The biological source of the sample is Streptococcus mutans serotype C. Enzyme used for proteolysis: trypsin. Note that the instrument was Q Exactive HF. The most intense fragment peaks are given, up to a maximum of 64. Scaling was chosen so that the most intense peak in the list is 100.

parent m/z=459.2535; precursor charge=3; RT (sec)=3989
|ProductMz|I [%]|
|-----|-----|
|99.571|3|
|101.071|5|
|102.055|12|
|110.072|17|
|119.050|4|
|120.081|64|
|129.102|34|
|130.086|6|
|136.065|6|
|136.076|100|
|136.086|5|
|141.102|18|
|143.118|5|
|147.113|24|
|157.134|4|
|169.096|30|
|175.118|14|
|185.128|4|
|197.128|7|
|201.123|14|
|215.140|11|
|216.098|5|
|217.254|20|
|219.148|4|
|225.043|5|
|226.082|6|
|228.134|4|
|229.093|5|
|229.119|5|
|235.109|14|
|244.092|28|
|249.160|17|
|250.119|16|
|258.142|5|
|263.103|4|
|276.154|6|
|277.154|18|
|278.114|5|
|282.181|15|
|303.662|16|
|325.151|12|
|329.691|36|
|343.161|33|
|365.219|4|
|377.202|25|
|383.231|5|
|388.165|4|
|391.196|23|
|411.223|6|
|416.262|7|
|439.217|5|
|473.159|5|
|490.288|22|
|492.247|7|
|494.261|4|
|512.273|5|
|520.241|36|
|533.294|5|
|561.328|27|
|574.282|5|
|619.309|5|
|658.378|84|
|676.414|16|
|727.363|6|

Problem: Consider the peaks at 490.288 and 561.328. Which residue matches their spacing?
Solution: A difference of 71.040 is observed; it matches alanine (A), residue mass 71.037.

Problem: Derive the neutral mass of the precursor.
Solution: First m/z − 1.00728, then × 3: 1374.739 Da.

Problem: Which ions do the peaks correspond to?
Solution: y1 +K 147.113 | y2 +E 276.154 | y3 +T 377.202 | y4 +L 490.288 | y5 +A 561.328 | y6 +P 658.378 | y6++ 329.691 | b2 +YL 277.154 | b3 +N 391.196 | b4 +E 520.241 | b5 +V 619.309 | y1-H2O 129.102 | y1-NH3 130.086 | y2-H2O 258.142 | a2 249.160 | a4 492.247 | PA-CO internal 141.102 | AL-CO internal 157.134 | PA internal 169.096 | AL internal 185.128 | VP internal 197.128 | EV-CO internal 201.123 | LT internal 215.140 | NE-CO internal 216.098 | NE-H2O internal 226.082 | LN internal 228.134 | EV internal 229.119 | NE internal 244.092 | PAL internal 282.181 | NEV-H2O internal 325.151 | NEV internal 343.161 | PALT internal 383.231 | PALTE internal 512.273 | immonium E 102.055 | immonium Y 136.076

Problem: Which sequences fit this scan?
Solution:
#1 YLNEVVPALTEK (secure)